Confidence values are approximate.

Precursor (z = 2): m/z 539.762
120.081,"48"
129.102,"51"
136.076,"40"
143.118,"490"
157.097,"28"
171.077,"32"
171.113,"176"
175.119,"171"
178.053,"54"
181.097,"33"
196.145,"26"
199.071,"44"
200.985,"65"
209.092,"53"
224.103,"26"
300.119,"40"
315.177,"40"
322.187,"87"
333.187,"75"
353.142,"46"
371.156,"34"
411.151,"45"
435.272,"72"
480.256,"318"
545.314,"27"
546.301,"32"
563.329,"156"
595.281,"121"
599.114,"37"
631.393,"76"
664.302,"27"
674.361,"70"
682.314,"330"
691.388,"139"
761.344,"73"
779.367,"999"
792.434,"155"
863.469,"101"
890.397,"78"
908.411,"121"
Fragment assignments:
  779.37 y7
  143.12 a2
  682.31 y6
  480.26 y4
  171.11 b2
  175.12 y1
  595.28 y5
  908.41 y8
  890.40 y8-H2O
  333.19 y3
  120.08 immonium F
  300.12 int. PSD
  315.18 y3-H2O
  664.30 y6-H2O
Sequence: GIEPSDFSAR
P(correct): 99%
Also possible: -
Modifications: none | Monoisotopic mass: 1077.5091 Da | Intensity explained: 65% | Bonds covered: 7 of 9 | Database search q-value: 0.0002 | Source protein: UPF0587 protein C1orf123 homolog (724996, A0A7M7GYM7) | Position in protein: 104-113 | Taxon: Apis mellifera | Observed mass: 1077.509 Da | Order taken from the database: G1-I2, S8-A9
Looks chimeric with: ESATQQLFR/2 at m/z 540.28, with y2 322.19, y3 435.27, y4 563.33, y5 691.39, y6 792.43, y7 863.47

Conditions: organism=Apis mellifera. The protein sample was treated with trypsin for digestion. Measured on Q Exactive.